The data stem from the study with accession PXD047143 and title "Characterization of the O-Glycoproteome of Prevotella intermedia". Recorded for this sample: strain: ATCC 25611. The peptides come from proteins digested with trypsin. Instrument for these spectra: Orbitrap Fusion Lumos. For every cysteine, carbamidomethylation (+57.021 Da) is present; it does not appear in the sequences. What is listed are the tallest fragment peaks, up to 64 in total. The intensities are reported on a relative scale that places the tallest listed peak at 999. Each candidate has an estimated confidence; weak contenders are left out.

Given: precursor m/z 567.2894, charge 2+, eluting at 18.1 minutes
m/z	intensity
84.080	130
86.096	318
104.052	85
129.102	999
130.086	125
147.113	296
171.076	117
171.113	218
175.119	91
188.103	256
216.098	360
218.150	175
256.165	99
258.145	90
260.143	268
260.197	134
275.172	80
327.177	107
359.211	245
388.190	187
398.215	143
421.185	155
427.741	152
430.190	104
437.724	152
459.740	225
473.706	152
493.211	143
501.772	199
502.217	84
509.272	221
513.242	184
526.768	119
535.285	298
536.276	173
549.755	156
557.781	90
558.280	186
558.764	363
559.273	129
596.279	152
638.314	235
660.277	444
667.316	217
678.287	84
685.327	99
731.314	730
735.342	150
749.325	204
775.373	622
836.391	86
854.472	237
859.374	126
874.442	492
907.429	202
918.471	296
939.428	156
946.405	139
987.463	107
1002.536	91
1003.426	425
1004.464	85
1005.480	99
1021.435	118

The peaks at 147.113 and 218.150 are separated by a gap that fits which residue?
Gap 71.037: alanine (A), residue mass 71.037.

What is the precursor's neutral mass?
Neutral mass: 1132.564 Da; formula: (m/z − 1.00728) × 2.

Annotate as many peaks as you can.
84.080: imm. K-17, 104.052: imm. M, 129.102: y1-18, 130.086: y1-17, 147.113: y1, 218.150: y2, 260.143: b2, 359.211: b3, 388.190: y6^2, 437.724: y7^2, 501.772: y8^2, 509.272: y4, 638.314: y5, 775.373: y6, 874.442: y7, 987.463: b8, 1002.536: y8

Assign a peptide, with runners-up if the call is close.
* MKVHEYQAK (very strong, 99%)